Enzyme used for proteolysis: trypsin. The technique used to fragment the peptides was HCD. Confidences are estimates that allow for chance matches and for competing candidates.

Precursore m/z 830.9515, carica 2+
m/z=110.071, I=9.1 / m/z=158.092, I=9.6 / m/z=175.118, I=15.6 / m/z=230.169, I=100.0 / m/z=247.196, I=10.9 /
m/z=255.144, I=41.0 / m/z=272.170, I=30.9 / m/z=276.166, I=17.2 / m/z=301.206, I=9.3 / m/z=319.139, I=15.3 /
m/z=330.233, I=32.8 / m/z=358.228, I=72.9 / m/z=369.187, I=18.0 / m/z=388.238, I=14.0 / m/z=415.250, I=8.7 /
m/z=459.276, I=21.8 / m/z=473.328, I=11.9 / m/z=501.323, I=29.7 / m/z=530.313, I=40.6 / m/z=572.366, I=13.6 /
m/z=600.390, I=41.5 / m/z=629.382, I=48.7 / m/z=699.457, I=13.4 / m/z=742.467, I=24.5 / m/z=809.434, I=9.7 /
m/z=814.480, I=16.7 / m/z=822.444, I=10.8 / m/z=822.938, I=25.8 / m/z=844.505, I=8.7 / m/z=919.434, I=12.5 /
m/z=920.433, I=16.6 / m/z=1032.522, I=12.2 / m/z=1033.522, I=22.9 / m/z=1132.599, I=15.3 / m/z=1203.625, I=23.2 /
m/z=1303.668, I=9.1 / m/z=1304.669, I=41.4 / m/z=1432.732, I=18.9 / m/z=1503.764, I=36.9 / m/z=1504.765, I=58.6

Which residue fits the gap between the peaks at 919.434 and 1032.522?
The interval measures 113.088 and matches leucine or isoleucine (L/I), residue mass 113.084.

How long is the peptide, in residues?
A total of 13 residues.

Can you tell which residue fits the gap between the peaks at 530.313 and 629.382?
With a residue mass of 99.068, valine (V) matches the gap of 99.069.

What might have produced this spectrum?
(tmt)-QTAVITNNGFNPR
How sure: 0.99
Also possible: none in contention

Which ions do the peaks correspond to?
230.17 tag ion, 358.23 b1, 629.38 b4, 255.14 y2-NH3, 530.31 b3, 330.23 a1, 272.17 y2, 742.47 b5, 459.28 b2, 369.19 y3-NH3, 175.12 y1, 319.14 int NGF, 919.43 y8, 1032.52 y9, 822.44 precursor-NH3 2+, 158.09 y1-NH3, 1303.67 y12

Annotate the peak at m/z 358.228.
The annotation at m/z 358.228 is b1, which stands for the first residue (Q), charge 1+.

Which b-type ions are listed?
b1, b2, b3, b4 and b5.